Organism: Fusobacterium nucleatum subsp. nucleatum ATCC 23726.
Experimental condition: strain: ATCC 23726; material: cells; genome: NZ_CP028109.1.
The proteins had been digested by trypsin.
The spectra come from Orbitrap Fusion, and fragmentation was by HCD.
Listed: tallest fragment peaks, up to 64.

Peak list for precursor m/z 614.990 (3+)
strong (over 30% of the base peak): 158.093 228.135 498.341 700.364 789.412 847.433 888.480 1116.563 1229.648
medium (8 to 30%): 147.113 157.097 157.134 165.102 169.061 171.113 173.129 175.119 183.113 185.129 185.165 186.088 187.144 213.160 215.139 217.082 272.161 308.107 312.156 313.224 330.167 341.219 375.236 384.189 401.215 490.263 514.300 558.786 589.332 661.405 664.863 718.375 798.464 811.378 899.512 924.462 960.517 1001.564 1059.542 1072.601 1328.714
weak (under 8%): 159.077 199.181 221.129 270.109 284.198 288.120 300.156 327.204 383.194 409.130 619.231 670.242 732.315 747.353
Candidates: {"NADTLVLGC(cam)THYPLIR": "firm"}
PTMs: carbamidomethylation on C9 | Theoretical neutral mass: 1841.9458 Da | Intensity explained: 32% | Bond coverage: 10 of 15 | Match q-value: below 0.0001 | Neutral mass: 1841.948 Da
Fragment annotation: {"158.09": "a2", "169.06": "b2-NH3", "175.12": "y1", "186.09": "b2", "270.11": "internal ADT-H2O", "288.12": "internal ADT", "312.16": "internal DTL-H2O", "330.17": "internal DTL", "498.34": "y4", "558.79": "y9²⁺", "661.41": "y5", "664.86": "y11²⁺", "798.46": "y6", "899.51": "y7", "1059.54": "y8", "1116.56": "y9", "1229.65": "y10", "1328.71": "y11"}